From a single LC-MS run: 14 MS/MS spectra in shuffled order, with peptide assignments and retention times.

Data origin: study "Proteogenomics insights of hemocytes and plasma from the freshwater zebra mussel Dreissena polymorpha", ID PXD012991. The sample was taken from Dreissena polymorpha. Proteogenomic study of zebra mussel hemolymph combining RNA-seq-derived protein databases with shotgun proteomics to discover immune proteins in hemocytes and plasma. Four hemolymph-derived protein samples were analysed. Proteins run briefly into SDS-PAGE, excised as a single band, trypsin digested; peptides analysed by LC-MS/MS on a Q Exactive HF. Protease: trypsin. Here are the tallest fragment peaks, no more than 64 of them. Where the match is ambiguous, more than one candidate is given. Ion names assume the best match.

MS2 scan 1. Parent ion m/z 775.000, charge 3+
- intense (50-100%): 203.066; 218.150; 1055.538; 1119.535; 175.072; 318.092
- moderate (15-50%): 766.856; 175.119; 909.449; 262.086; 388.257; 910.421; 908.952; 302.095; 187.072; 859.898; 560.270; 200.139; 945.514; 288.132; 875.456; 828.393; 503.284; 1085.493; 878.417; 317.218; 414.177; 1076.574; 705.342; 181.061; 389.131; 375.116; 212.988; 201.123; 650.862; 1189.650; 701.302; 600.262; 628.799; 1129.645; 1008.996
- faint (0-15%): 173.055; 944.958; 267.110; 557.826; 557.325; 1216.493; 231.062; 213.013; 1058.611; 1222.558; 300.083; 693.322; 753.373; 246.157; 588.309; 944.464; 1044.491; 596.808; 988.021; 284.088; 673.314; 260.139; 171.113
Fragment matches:
mz,ion
218.150,y2 +AK
317.218,y3 +V
388.257,y4 +A
503.284,y5 +D
705.342,y7 +SD
875.456,y9 +VA
1119.535,y11 +PM[+15.9949]
560.270,y11++
628.799,y12++ +H
693.322,y13++ +E
766.856,y14++ +F
859.898,y15++ +W
910.421,y16++ +T
203.066,b2 +SD
318.092,b3 +D
375.116,b4 +G
200.139,y2-H2O
201.123,y2-NH3
1055.538,y11-CH4SO
878.417,y16-CH4SO++
300.083,b3-H2O
175.072,a2
171.113,int. VA
173.055,int. DG
187.072,int. GE
231.062,int. DD
260.139,int. TW-CO
267.110,int. EH
288.132,int. TW
389.131,int. ASDD
414.177,int. FEH
Putative peptide: SDDGETWFEHPM[+15.9949]VASDDAVAK
Conf.: 0.99
RT (min): 57.9

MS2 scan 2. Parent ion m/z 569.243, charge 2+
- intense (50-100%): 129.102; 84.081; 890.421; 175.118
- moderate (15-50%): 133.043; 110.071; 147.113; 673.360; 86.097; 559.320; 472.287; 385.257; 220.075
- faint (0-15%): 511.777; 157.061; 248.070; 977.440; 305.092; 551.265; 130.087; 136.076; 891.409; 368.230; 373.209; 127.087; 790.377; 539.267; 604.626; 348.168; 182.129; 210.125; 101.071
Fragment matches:
mz,ion
175.118,y1 +R
385.257,y3 +PI
472.287,y4 +S
559.320,y5 +S
673.360,y6 +N
890.421,y8 +GC[+57.0215]
977.440,y9 +S
248.070,b2 +C[+57.0215]S
305.092,b3 +G
368.230,y3-NH3
133.043,a1
220.075,a2
86.097,imm L/I
Putative peptide: C[+57.0215]SGC[+57.0215]NSSPIR
Conf.: 0.99
RT (min): 17.7

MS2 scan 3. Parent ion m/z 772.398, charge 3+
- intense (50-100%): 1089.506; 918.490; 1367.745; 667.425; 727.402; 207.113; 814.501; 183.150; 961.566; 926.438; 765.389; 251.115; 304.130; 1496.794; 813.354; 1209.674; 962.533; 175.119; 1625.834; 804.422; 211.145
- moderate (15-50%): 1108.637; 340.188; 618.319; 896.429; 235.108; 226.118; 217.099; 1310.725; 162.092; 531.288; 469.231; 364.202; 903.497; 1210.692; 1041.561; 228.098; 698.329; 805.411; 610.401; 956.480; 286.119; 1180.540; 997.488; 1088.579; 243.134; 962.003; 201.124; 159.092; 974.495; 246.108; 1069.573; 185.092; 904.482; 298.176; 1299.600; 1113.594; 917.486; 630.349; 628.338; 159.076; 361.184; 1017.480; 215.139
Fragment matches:
mz,ion
610.401,y5
667.425,y6 +G
814.501,y7 +F
961.566,y8 +F
1108.637,y9 +F
1209.674,y10 +T
1310.725,y11 +T
1367.745,y12 +G
1496.794,y13 +E
1625.834,y14 +E
918.490,y16++ +PL
962.003,y17++ +S
235.108,b2 +FS
804.422,y14-H2O++
217.099,b2-H2O
304.130,b3-H2O
207.113,a2
228.098,int. SSA-H2O
246.108,int. SSA
298.176,int. SPL
340.188,int. PLE
469.231,int. PLEE
Putative peptide: FSSASPLEEGTTFFFGPRPLK
Conf.: 0.99
Another precursor seems to contribute: KDLYANVVLSGGTTMFSGIADR/3 at m/z 772.40, with y1 175.119, y3 361.184, y5 531.288, y6 618.319, y7 765.389, y8 896.429, b8 903.497, y13 1299.600
RT (min): 78.1

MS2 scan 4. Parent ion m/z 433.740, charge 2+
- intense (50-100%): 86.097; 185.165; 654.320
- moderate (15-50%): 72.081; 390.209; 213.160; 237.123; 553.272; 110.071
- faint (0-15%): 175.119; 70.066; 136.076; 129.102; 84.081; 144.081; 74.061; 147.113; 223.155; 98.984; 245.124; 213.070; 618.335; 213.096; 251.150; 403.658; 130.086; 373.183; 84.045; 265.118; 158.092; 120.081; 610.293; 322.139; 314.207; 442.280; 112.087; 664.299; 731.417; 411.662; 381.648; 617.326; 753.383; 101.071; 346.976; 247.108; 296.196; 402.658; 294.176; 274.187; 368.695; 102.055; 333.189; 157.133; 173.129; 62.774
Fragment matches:
mz,ion
175.119,y1 +R
333.189,y3 +AS
390.209,y4 +G
553.272,y5 +Y
654.320,y6 +T
753.383,y7 +V
213.160,b2 +LV
314.207,b3 +T
158.092,y1-NH3
245.124,y2-NH3
373.183,y4-NH3
296.196,b3-H2O
185.165,a2
237.123,int. TY-CO
247.108,int. TY-H2O
265.118,int. TY
322.139,int. TYG
72.081,imm V
74.061,imm T
86.097,imm L/I
112.087,imm R-NH3
136.076,imm Y
Putative peptide: LVTYGASR
Conf.: 0.99
RT (min): 25.7

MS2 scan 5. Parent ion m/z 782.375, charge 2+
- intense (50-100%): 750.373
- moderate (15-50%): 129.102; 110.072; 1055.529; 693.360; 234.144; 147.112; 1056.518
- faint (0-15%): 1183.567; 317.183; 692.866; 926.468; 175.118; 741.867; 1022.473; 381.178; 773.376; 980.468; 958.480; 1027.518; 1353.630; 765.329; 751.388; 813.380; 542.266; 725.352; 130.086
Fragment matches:
mz,ion
147.112,y1 +K
234.144,y2 +S
381.178,y3 +M[+15.9949]
1022.473,y9
542.266,b5
813.380,b8 +PSS
926.468,b9 +L
1183.567,b11 +EQ
129.102,y1-H2O
130.086,y1-NH3
317.183,y3-CH4SO
958.480,y9-CH4SO
1353.630,b13-CH4SO
750.373,precursor-CH4SO++
773.376,precursor-H2O++
Putative peptide: DNGVRPSSLEQM[+15.9949]SK
Conf.: 0.99
RT (min): 25.2

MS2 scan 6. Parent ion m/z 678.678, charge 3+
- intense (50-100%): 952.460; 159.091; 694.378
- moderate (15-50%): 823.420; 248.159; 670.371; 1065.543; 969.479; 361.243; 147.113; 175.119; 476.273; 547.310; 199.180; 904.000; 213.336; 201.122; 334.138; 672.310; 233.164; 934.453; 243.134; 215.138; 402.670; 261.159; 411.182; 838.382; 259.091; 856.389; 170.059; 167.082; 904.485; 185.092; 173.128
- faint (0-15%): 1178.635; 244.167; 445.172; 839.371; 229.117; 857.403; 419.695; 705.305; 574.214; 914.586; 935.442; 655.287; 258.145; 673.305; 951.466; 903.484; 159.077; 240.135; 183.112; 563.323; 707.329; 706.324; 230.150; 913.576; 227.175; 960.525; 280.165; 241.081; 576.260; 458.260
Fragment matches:
mz,ion
147.113,y1 +K
248.159,y2 +T
361.243,y3 +L
476.273,y4 +D
547.310,y5 +A
694.378,y6 +F
823.420,y7 +E
952.460,y8 +E
1065.543,y9 +I
1178.635,y10 +L
672.310,b5
856.389,b7 +PS
969.479,b8 +L
230.150,y2-H2O
458.260,y4-H2O
934.453,y8-H2O
935.442,y8-NH3
655.287,b5-NH3
838.382,b7-H2O
839.371,b7-NH3
419.695,b7-H2O++
951.466,b8-H2O
167.082,int. PS-H2O
173.128,int. SL-CO
183.112,int. SL-H2O
185.092,int. PS
199.180,int. LI-CO
201.122,int. SL
215.138,int. LT
227.175,int. LI
229.117,int. DL
240.135,int. KE-H2O
241.081,int. EE-H2O
243.134,int. IE
258.145,int. KE
259.091,int. EE
334.138,int. FAD
159.091,imm W
Putative peptide: WKENNPSLIEEFADLTK
Conf.: 0.99
RT (min): 77.5

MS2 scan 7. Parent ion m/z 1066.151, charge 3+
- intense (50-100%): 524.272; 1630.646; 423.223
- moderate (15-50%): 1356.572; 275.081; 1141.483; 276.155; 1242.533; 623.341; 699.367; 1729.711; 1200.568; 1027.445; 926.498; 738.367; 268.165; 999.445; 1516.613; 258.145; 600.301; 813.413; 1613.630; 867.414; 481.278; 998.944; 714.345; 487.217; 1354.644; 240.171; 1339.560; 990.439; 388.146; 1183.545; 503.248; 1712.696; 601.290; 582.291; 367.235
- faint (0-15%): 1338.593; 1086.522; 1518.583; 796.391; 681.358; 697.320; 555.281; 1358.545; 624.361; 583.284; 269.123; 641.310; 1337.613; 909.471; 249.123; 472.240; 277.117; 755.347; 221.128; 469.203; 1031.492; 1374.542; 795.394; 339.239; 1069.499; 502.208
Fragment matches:
mz,ion
276.155,y2 +EK
423.223,y3 +F
524.272,y4 +T
623.341,y5 +V
738.367,y6 +D
867.414,y7 +E
1027.445,y8 +C[+57.0215]
1141.483,y9 +N
1242.533,y10 +T
1356.572,y11 +N
1516.613,y12 +C[+57.0215]
1630.646,y13 +N
1729.711,y14 +V
998.944,y17++ +PGI
472.240,b5
600.301,b6 +Q
699.367,b7 +V
813.413,b8 +N
926.498,b9 +L
1086.522,b10 +C[+57.0215]
1200.568,b11 +N
1354.644,b13 +PG
258.145,y2-H2O
1339.560,y11-NH3
1613.630,y13-NH3
1712.696,y14-NH3
582.291,b6-H2O
681.358,b7-H2O
795.394,b8-H2O
796.391,b8-NH3
909.471,b9-NH3
1069.499,b10-NH3
1183.545,b11-NH3
1337.613,b13-NH3
221.128,int. TF-CO
249.123,int. TF
268.165,int. PGI
269.123,int. NPG
275.081,int. C[+57.0215]N
277.117,int. FE
367.235,int. PGIV
388.146,int. SGDQ
481.278,int. PGIVN
502.208,int. NLC[+57.0215]N
641.310,int. PGIVNC[+57.0215]
999.445,y17++ iso1
Putative peptide: VLSGDQVNLC[+57.0215]NPGIVNC[+57.0215]NTNC[+57.0215]EDVTFEK
Conf.: 0.99
RT (min): 68.6

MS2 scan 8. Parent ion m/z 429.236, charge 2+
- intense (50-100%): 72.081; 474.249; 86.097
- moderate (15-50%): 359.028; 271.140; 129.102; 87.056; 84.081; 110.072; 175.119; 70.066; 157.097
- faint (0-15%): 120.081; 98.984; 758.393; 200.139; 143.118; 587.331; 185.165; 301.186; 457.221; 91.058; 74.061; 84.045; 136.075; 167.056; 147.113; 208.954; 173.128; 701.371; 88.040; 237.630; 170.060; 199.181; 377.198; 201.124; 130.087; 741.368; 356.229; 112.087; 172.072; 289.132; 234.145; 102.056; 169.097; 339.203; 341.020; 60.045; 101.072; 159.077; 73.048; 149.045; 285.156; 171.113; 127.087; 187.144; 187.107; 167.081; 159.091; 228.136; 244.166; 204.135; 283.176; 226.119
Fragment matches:
mz,ion
175.119,y1 +R
377.198,y3 +AM
474.249,y4 +P
237.630,y4++
587.331,y5 +L
701.371,y6 +N
758.393,y7 +G
157.097,b2 +VG
271.140,b3 +N
289.132,y2-NH3
457.221,y4-NH3
741.368,y7-NH3
129.102,a2
169.097,int. PA
172.072,int. GN
200.139,int. NL-CO
228.136,int. NL
285.156,int. GNL
70.066,imm P
72.081,imm V
86.097,imm L/I
87.056,imm N
112.087,imm R-NH3
Putative peptide: VGNLPAMR
Conf.: 0.99
RT (min): 36.6

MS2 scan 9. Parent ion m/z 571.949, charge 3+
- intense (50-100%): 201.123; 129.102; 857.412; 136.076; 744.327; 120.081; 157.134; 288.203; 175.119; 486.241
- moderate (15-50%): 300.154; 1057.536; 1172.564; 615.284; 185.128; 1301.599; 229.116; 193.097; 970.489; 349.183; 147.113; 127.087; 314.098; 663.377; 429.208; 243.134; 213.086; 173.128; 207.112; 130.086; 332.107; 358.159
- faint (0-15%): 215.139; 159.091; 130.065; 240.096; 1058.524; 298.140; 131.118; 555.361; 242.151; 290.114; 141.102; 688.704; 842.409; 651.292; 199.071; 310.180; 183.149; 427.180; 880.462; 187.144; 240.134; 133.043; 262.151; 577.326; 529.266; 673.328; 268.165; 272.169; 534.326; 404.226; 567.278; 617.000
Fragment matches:
mz,ion
175.119,y1 +R
262.151,y2 +S
349.183,y3 +S
486.241,y4 +H
615.284,y5 +E
429.208,y7++ +LE
970.489,y8 +L
1057.536,y9 +S
529.266,y9++
1172.564,y10 +D
1301.599,y11 +E
651.292,y11++
185.128,b2 +IA
300.154,b3 +D
857.412,b8
157.134,a2
173.128,int. SL-CO
201.123,int. SL
215.139,int. IE-CO
229.116,int. DI
243.134,int. IE
314.098,int. EDS-H2O
332.107,int. EDS
358.159,int. DIE
Putative peptide: IADIEDSLLEEHSSR
Conf.: 0.99
RT (min): 56.0

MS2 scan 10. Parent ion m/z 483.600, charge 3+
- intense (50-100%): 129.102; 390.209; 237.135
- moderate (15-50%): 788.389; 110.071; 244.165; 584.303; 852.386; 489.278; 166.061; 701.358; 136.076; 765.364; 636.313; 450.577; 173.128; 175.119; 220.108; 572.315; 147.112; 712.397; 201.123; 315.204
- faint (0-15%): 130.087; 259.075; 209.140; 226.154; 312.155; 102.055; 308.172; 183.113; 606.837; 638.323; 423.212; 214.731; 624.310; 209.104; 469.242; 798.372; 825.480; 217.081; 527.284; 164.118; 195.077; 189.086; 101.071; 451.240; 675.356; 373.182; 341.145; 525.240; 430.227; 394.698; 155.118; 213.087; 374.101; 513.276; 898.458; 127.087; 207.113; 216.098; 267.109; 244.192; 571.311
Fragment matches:
mz,ion
147.112,y1 +K
244.165,y2 +P
315.204,y3 +A
430.227,y4 +D
527.284,y5 +P
584.303,y6 +G
712.397,y7 +K
825.480,y8 +L
571.311,y11++ +STQ
606.837,y12++ +A
675.356,y13++ +H
450.577,y13+++
237.135,b2 +VH
308.172,b3 +A
624.310,b6 +STQ
129.102,y1-H2O
130.087,y1-NH3
226.154,y2-H2O
209.140,a2
341.145,int. GPDA
101.071,imm Q
110.071,imm H
Putative peptide: VHASTQLKGPDAPK
Conf.: 0.99
RT (min): 18.2

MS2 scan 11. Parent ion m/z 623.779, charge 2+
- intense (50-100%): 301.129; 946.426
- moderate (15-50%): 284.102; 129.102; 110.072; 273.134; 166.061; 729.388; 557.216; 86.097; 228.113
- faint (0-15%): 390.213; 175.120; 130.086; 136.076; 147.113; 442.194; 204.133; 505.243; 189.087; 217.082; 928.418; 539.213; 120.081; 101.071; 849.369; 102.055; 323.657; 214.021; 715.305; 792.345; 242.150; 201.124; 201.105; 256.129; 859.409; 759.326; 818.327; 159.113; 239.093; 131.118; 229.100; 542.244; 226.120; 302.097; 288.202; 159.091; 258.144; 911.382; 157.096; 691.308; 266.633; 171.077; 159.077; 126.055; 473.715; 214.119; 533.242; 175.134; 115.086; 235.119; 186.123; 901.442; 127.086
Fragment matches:
mz,ion
147.113,y1 +K
204.133,y2 +G
390.213,y3 +W
505.243,y4 +D
691.308,y6 +GE
792.345,y7 +T
849.369,y8 +G
946.426,y9 +P
473.715,y9++
542.244,y10++ +H
301.129,b2 +YH
129.102,y1-H2O
130.086,y1-NH3
186.123,y2-H2O
928.418,y9-H2O
533.242,y10-H2O++
273.134,a2
159.077,int. GT
235.119,int. HP
256.129,int. PGT
302.097,int. GED
442.194,int. PGTGE
557.216,int. PGTGED
102.055,imm E
110.072,imm H
136.076,imm Y
159.091,imm W
Putative peptide: YHPGTGEDWGK
Conf.: 0.99
RT (min): 25.9

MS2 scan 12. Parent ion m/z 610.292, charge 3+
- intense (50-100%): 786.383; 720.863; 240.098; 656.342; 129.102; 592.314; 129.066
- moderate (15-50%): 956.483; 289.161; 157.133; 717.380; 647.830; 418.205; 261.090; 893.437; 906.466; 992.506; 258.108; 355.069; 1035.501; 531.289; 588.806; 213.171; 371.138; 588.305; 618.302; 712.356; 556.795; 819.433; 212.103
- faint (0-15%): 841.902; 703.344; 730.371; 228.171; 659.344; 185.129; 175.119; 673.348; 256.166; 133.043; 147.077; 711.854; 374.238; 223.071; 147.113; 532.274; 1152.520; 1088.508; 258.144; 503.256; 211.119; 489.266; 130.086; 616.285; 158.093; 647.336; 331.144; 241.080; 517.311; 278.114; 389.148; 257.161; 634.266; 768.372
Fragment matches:
mz,ion
175.119,y1 +R
289.161,y3 +GG
418.205,y4 +E
531.289,y5 +L
659.344,y6 +Q
956.483,y9 +PAE
556.795,y10++ +R
592.314,y11++ +A
656.342,y12++ +Q
720.863,y13++ +E
786.383,y14++ +M
258.108,b2 +EQ
389.148,b3 +M
158.093,y1-NH3
647.336,y12-H2O++
647.830,y12-NH3++
711.854,y13-H2O++
712.356,y13-NH3++
841.902,y15-NH3++
240.098,b2-H2O
241.080,b2-NH3
371.138,b3-H2O
1152.520,b10-H2O
261.090,int. ME
Putative peptide: EQMEQARPAEQLEGGR
Conf.: 0.99
Another precursor seems to contribute: VKVYGPGLDSGK/2 at m/z 610.34, with y1 147.113, b2 228.171, y7 673.348, y8 730.371, y9 893.437, y10 992.506
RT (min): 30.6

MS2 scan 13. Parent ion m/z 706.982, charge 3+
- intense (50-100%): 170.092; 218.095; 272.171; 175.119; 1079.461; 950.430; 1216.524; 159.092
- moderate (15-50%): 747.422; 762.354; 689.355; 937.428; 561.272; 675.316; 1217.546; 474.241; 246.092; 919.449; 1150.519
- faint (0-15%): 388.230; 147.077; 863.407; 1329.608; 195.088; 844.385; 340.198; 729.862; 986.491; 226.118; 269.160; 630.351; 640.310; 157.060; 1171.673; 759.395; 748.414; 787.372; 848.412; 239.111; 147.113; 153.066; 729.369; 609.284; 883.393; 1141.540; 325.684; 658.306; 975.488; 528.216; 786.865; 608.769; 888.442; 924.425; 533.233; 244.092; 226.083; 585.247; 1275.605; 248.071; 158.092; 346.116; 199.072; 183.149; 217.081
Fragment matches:
mz,ion
175.119,y1 +R
474.241,y5
561.272,y6 +S
675.316,y7 +N
762.354,y8 +S
863.407,y9 +T
950.430,y10 +S
1079.461,y11 +E
1216.524,y12 +H
608.769,y12++
1329.608,y13 +L
729.369,y14++ +K
786.865,y15++ +D
844.385,y16++ +D
937.428,y17++ +W
246.092,b2 +NM
585.247,b9++
158.092,y1-NH3
218.095,a2
199.072,int. ES-H2O
217.081,int. ES
159.092,imm W
787.372,y15++ iso1
Putative peptide: NMWDDKLHESTSNSGGQGR
Conf.: 0.99
RT (min): 34.9

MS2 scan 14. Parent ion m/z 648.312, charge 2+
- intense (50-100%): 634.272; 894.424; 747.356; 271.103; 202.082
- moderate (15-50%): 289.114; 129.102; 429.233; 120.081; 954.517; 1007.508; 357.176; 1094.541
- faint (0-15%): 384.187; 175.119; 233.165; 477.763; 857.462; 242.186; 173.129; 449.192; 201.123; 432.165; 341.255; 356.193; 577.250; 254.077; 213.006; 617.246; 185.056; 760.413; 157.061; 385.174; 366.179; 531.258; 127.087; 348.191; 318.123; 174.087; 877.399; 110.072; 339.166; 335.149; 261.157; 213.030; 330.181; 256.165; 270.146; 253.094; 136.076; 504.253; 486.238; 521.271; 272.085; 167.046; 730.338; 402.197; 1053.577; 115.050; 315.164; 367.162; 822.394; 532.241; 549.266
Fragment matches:
mz,ion
175.119,y1 +R
335.149,y2 +C[+57.0215]
449.192,y3 +N
577.250,y4 +Q
634.272,y5 +G
747.356,y6 +I
894.424,y7 +F
1007.508,y8 +L
504.253,y8++
1094.541,y9 +S
202.082,b2 +SN
289.114,b3 +S
402.197,b4 +L
549.266,b5 +F
318.123,y2-NH3
432.165,y3-NH3
617.246,y5-NH3
877.399,y7-NH3
185.056,b2-NH3
271.103,b3-H2O
272.085,b3-NH3
384.187,b4-H2O
385.174,b4-NH3
531.258,b5-H2O
532.241,b5-NH3
174.087,a2
521.271,a5
173.129,int. SL-CO
201.123,int. SL
233.165,int. LF-CO
261.157,int. LF
315.164,int. NSL
330.181,int. SLF-H2O
348.191,int. SLF
120.081,imm F
Putative peptide: SNSLFIGQNC[+57.0215]R
Conf.: 0.99
Another precursor seems to contribute: LKVPPPVNQFR/2 at m/z 647.89, with b2 242.186, b3 341.255, y6 760.413, y7 857.462, y8 954.517, y9 1053.577
RT (min): 44.5